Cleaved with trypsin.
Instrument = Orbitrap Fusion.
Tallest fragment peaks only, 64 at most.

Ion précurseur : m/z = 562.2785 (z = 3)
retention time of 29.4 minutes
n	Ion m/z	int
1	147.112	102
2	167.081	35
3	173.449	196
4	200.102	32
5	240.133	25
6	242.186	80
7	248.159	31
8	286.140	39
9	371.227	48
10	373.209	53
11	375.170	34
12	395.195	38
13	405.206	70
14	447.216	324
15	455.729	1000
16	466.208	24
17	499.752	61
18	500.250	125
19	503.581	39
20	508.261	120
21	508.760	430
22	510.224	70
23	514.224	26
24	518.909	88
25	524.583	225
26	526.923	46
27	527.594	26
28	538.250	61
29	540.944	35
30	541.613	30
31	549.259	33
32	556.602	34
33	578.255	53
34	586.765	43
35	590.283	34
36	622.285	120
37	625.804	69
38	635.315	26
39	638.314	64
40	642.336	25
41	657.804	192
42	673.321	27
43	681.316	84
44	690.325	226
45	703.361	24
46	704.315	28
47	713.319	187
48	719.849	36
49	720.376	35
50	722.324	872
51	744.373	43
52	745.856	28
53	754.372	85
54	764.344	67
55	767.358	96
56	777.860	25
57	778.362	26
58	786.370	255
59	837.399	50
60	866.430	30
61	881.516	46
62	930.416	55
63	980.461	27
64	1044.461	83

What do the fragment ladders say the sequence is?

Neutral precursor mass: 1683.814 Da, from m/z 562.2785 at charge 3+.

Reading from the C-terminal end, the y series starts at water plus a proton (19.018):
y1 147.112: +128.094 = K
y2 248.159: +101.047 = T
y3 395.195: +147.036 = M(+15.99)
y4 510.224: +115.029 = D
y5 638.314: +128.090 = K
y6 767.358: +129.044 = E
y7 930.416: +163.058 = Y
y8 1044.461: +114.045 = N
Remainder from the last y ion to MH+: 640.36 = a gap of unknown composition

b series read N-terminus first; origin at a proton (1.007):
b2 242.186: +241.179 = possibly K + L/I (order not shown)
b3 371.227: +129.041 = E

b 371.227 plus y 1044.461 differs from the neutral mass plus two protons by 270.14 = possibly N + R (order not shown)

Sequence with mass gaps: (241.179 Da)E(270.14 Da)NYEKDM(+15.99)TK.

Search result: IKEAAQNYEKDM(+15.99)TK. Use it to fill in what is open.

IK weighs 241.179, for the gap of 241.179.
AAQ weighs 270.133, for the gap of 270.14.
Total: 1683.814 Da calculated, 1683.814 Da from the precursor.

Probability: 0.99
Fragment assignments: [(147.112, "y1+"), (242.186, "b2+"), (248.159, "y2+"), (371.227, "b3+"), (395.195, "y3+"), (510.224, "y4+"), (514.224, "y8-NH3++"), (524.583, "y13+++"), (540.944, "precursor-CH4SO+++"), (556.602, "precursor-NH3+++"), (578.255, "y9-NH3++"), (586.765, "y9++"), (590.283, "y10-CH4SO++"), (622.285, "y10++"), (625.804, "y11-CH4SO++"), (638.314, "y5+"), (657.804, "y11++"), (690.325, "y12-CH4SO++"), (703.361, "y6-CH4SO+"), (713.319, "y12-H2O++"), (722.324, "y12++"), (754.372, "y13-CH4SO++"), (767.358, "y6+"), (777.860, "y13-NH3++"), (778.362, "y13-NH3++ isotope"), (786.370, "y13++"), (930.416, "y7+"), (980.461, "y8-CH4SO+"), (1044.461, "y8+")]